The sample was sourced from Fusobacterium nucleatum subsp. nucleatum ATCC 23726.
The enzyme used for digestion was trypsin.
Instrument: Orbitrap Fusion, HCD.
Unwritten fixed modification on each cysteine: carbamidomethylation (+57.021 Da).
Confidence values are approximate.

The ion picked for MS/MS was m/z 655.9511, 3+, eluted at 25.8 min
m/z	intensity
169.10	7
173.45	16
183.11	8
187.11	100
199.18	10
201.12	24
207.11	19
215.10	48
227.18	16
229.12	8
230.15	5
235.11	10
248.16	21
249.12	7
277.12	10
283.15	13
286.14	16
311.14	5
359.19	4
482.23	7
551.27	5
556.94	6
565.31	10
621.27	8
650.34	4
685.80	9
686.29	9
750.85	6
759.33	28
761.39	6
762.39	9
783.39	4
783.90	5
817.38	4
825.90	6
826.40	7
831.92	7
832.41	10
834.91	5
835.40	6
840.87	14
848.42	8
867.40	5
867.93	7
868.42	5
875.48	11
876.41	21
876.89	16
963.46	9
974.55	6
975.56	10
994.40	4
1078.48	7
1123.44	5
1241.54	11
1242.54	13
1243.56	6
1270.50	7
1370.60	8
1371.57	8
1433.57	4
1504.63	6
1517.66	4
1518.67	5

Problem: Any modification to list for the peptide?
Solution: No modifications to list.

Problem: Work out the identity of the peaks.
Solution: y2 +TK = 248.16, y7 = 848.42, y8 +D = 963.46, y8++ = 482.23, y9 +D = 1078.48, y10 +Y = 1241.54, y10++ = 621.27, y11 +E = 1370.60, y11++ = 685.80, y12 +F = 1517.66, y12++ = 759.33, y13++ +Y = 840.87, b2 +DV = 215.10, b3 +A = 286.14, y2-H2O = 230.15, y3-H2O = 359.19, a2 = 187.11, int(AY-CO) = 207.11, int(AY) = 235.11, int(FE-CO) = 249.12, int(FE) = 277.12, y11++ M+1 = 686.29, y10 M+1 = 1242.54, y12 M+1 = 1518.67

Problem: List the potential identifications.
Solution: DVAYFEYDDRGEEETK 0.99

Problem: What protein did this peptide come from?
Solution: Aminotransferase (HMPREF0397_0747, D5RC12), residues 221 to 236.

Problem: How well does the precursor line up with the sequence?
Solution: theoretical_mz=655.9498; error=+2.0 ppm.

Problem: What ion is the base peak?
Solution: At m/z 187.11: a2, corresponding to the first 2 residues (DV), charge 1+, minus CO.

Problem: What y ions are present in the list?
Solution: y2, y7, y8, y9, y10, y11, y12 and y13.